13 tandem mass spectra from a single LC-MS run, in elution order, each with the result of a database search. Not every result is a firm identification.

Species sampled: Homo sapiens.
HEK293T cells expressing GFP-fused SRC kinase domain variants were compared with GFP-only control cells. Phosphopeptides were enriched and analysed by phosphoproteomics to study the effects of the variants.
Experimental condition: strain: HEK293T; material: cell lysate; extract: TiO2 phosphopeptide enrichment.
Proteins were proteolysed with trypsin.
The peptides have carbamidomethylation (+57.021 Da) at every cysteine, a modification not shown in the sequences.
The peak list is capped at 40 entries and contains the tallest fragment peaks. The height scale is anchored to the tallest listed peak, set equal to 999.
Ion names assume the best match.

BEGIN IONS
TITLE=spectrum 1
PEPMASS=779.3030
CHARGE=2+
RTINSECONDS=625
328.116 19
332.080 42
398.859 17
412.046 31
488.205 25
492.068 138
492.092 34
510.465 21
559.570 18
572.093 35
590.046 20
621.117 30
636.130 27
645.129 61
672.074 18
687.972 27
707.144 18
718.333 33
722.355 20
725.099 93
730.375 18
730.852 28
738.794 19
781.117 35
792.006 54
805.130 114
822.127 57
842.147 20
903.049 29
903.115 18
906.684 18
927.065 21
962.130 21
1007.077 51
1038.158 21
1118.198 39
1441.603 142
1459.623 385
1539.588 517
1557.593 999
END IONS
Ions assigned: 718.333 y5+; 328.116 b3-H3PO4+; 1557.593 p+
Ranked matches:
#1 EES(ph)AASGGAAYT(ph)KR (confidence 20%)
#2 EESAAS(ph)GGAAYT(ph)KR (confidence 20%)
#3 EESAAS(ph)GGAAY(ph)TKR (confidence 15%)
#4 anything else (confidence 45%)

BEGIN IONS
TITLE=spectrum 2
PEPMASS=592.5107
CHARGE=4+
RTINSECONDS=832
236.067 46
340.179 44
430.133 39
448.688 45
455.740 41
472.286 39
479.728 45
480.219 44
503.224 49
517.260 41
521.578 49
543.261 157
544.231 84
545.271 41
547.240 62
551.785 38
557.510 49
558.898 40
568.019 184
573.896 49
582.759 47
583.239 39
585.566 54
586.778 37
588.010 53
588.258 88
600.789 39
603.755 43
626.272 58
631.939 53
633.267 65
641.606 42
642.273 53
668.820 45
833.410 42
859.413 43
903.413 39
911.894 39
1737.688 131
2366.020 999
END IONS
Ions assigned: 517.260 y5+; 1737.688 b15+; 586.778 b11-NH3++; 568.019 p-H3PO4++++; 588.010 p-H2O++++; 588.258 p-NH3++++
Ranked matches:
#1 RQRGSETGSETHES(ph)DLAPSDK (confidence 20%)
#2 RQRGSETGS(ph)ETHESDLAPSDK (confidence 10%)
#3 RQRGSETGSET(ph)HESDLAPSDK (confidence 10%)
#4 RQRGS(ph)ETGSETHESDLAPSDK (confidence 5%)
#5 anything else (confidence 55%)

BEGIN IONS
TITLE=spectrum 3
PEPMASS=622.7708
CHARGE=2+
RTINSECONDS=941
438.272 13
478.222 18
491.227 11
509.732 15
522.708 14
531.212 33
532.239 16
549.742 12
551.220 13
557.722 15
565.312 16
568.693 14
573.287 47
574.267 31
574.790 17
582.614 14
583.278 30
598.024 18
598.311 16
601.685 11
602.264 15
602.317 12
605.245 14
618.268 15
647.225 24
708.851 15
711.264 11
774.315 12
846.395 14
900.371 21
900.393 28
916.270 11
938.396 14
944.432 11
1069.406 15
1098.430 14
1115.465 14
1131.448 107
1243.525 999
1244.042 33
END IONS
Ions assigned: 647.225 y4+; 900.371 y6+; 1131.448 y8+; 598.311 b5+; 938.396 b7+; 1098.430 b8+; 557.722 y8-NH3++
Ranked matches:
#1 IACPRPY(ph)CK (confidence 90%)
PTMs: phosphorylation on Y7
Formula: C50H82N15O16PS2

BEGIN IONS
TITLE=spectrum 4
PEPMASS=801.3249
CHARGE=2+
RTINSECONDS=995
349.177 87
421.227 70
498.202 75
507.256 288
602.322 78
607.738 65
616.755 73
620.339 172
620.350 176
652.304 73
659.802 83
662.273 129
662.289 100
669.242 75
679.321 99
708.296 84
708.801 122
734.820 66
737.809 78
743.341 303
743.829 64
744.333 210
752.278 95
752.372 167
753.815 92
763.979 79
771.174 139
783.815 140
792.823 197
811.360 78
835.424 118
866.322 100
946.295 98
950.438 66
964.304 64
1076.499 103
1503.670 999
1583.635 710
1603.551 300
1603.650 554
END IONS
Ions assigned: 349.177 y3+; 507.256 y5+; 620.339 y6+; 835.424 y8+; 950.438 y9+; 708.296 y14++; 602.322 y6-H2O+; 1076.499 y11-H3PO4+; 607.738 y12-NH3++; 669.242 b8-H3PO4+; 964.304 b10-H2O+; 792.823 p-NH3++; 708.801 y14++ M+1
Ranked matches:
#1 EGPSGS(ph)GDSQLSASSR (confidence 80%)
#2 EGPS(ph)GSGDSQLSASSR (confidence 5%)

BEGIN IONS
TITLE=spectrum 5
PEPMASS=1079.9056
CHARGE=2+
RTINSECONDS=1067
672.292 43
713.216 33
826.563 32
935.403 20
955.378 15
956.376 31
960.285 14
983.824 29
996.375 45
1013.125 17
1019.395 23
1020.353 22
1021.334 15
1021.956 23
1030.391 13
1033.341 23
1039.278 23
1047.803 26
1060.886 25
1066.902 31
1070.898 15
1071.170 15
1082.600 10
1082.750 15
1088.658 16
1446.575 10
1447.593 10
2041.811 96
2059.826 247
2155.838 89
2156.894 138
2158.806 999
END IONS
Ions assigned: 1019.395 y9+; 1446.575 y14+; 713.216 b7+; 1070.898 p-H2O++; 2158.806 p+
Ranked matches:
#1 GSEGSQS(ph)PGSSVDDAEDDPSR (confidence 45%)
#2 GSEGS(ph)QSPGSSVDDAEDDPSR (confidence 10%)
#3 anything else (confidence 45%)

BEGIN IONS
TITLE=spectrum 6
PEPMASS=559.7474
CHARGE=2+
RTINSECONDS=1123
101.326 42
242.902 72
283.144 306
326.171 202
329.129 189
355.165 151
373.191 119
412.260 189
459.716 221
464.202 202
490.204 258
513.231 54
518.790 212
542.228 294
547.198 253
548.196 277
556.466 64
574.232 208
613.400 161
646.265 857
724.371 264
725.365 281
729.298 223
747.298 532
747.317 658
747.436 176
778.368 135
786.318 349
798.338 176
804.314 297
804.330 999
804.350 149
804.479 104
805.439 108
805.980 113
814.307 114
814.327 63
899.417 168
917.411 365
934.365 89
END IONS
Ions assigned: 547.198 y3+; 646.265 y4+; 747.298 y5+; 804.330 y6+; 917.411 y7+; 729.298 y5-H2O+; 786.318 y6-H2O+; 899.417 y7-H2O+; 355.165 b4-NH3+
Ranked matches:
#1 SNIGTVY(ph)ER (confidence 99%)
PTMs: phosphorylation on Y7
Formula: C44H72N13O19P

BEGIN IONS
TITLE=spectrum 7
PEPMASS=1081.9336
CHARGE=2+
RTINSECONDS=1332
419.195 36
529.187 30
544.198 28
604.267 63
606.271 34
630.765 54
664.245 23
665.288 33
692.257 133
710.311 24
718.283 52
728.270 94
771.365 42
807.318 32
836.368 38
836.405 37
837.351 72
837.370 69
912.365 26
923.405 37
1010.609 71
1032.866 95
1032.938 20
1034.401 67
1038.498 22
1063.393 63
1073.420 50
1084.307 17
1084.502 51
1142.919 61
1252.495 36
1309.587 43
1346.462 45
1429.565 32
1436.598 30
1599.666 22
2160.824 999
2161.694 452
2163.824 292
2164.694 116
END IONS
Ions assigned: 836.368 y8+; 923.405 y9+; 728.270 b7+; 912.365 b9+; 807.318 b8-H2O+; 1032.938 p-H3PO4++; 1073.420 p-NH3++
Ranked matches:
#1 STDSSSYPSPCASPS(ph)PPSSGK (confidence 30%)
#2 STDSSSYPSPCASPSPPSS(ph)GK (confidence 10%)
#3 STDSSSYPSPCASPSPPS(ph)SGK (confidence 10%)
#4 STDSSSYPSPCAS(ph)PSPPSSGK (confidence 5%)
#5 anything else (confidence 45%)

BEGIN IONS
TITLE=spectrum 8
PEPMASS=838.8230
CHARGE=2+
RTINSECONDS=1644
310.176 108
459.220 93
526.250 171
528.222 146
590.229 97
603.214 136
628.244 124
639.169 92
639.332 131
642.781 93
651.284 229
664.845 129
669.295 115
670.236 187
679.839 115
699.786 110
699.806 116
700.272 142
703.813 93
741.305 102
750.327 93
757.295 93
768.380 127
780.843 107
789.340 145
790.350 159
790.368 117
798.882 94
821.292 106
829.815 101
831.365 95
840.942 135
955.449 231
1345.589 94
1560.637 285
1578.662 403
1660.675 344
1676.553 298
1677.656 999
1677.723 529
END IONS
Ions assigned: 310.176 y2+; 526.250 y4+; 639.332 y5+; 768.380 y6+; 699.786 y11++; 757.295 y12++; 829.815 p-H2O++
Ranked matches:
#1 YDYNS(ph)GEELESYK (confidence 65%)
#2 YDY(ph)NSGEELESYK (confidence 20%)

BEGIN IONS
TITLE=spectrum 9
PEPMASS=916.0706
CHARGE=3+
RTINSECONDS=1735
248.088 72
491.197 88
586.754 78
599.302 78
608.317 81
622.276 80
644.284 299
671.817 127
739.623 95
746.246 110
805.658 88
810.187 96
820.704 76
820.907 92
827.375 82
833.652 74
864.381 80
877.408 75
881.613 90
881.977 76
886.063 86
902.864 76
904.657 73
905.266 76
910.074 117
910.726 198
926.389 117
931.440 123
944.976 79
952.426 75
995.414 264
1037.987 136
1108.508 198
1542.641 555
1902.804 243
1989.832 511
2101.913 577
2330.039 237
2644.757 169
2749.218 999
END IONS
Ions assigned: 586.754 y10++; 1542.641 y14+; 1902.804 y18+; 1989.832 y19+; 995.414 y19++; 1108.508 y21++; 2330.039 y22+; 644.284 b6+; 931.440 b9+; 827.375 b8-NH3+; 910.074 p-H2O+++
Ranked matches:
#1 ASEENLLSSSSVPSADRDSS(ph)PTTNSK (confidence 40%)
#2 ASEENLLSSSSVPSADRDSSPTTNS(ph)K (confidence 20%)
#3 ASEENLLSSSSVPSADRDSSPT(ph)TNSK (confidence 10%)
#4 ASEENLLSSSSVPSADRDSSPTT(ph)NSK (confidence 10%)
#5 anything else (confidence 20%)

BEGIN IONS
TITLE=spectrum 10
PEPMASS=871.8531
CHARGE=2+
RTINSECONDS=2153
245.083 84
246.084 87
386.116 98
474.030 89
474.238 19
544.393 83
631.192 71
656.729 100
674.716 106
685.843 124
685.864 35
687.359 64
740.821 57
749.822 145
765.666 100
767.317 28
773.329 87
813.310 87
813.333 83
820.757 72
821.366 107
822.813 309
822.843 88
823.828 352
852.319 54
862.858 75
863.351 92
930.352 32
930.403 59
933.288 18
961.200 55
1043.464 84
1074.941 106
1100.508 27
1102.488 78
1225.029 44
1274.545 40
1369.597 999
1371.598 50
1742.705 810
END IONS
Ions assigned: 687.359 y6+; 930.403 y7+; 1043.464 y8+; 1100.508 y9+; 1369.597 y12+; 749.822 y13++; 813.333 b8+; 740.821 y13-H2O++; 862.858 p-H2O++; 863.351 p-NH3++; 1742.705 p+
Ranked matches:
#1 DEEPGDGLY(ph)GWTAPR (confidence 90%)
PTMs: phosphorylation on Y9
Formula: C73H104N19O29P

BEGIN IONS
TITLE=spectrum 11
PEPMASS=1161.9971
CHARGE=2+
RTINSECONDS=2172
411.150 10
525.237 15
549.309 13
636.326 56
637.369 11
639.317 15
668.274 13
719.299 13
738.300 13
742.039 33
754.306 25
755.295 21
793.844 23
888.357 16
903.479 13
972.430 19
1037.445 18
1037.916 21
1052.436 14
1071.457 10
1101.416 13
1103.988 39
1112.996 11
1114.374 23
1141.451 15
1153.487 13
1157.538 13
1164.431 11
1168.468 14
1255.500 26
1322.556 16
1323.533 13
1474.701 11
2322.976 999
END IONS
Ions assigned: 549.309 y5+; 636.326 y6+; 903.479 y9+; 1157.538 y11+; 972.430 y18++; 754.306 b6+; 1255.500 y12-NH3+; 1071.457 y20-H2O++; 1112.996 p-H3PO4++; 1153.487 p-NH3++; 2322.976 p+
Ranked matches:
#1 YSEWTSPAEDSS(ph)PGISLSSSR (confidence 65%)
#2 YSEWTSPAEDS(ph)SPGISLSSSR (confidence 25%)

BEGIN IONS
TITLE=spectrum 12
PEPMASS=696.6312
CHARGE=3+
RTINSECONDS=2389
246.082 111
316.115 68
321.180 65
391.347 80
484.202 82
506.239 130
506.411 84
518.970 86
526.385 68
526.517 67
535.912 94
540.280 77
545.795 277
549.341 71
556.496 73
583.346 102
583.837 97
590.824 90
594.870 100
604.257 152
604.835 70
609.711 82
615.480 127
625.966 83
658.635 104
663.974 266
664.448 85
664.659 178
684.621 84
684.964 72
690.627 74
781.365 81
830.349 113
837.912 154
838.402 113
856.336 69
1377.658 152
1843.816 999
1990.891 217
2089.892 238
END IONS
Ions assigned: 545.795 y9++; 1377.658 y12+; 830.349 y14++; 1843.816 y16+; 316.115 b3+; 781.365 y14-H3PO4++; 837.912 y15-H3PO4++; 663.974 p-H3PO4+++; 690.627 p-H2O+++
Ranked matches:
#1 DEALS(ph)DGDDLRDFPSDLK (confidence 85%)
#2 DEALSDGDDLRDFPS(ph)DLK (confidence 5%)
PTMs: phosphorylation on S5
Formula: C84H131N22O38P

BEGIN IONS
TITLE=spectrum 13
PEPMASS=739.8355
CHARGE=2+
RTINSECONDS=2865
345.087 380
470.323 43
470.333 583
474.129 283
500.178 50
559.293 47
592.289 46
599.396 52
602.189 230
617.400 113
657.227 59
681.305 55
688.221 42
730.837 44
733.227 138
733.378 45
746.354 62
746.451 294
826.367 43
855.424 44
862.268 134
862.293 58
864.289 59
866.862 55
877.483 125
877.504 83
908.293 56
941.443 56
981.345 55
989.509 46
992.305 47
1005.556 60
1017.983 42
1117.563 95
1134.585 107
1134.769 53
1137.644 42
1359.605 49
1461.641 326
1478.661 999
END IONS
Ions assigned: 470.333 y4+; 617.400 y5+; 746.451 y6+; 877.483 y7+; 1005.556 y8+; 1134.585 y9+; 345.087 b2+; 474.129 b3+; 602.189 b4+; 733.227 b5+; 862.268 b6+; 1117.563 y9-NH3+; 559.293 y9-NH3++; 1359.605 y10-H2O+; 992.305 b7-NH3+; 730.837 p-H2O++; 1478.661 p+
Ranked matches:
#1 TY(ph)EQMEFPLLK (confidence 99%)
PTMs: phosphorylation on Y2
Formula: C65H100N13O22PS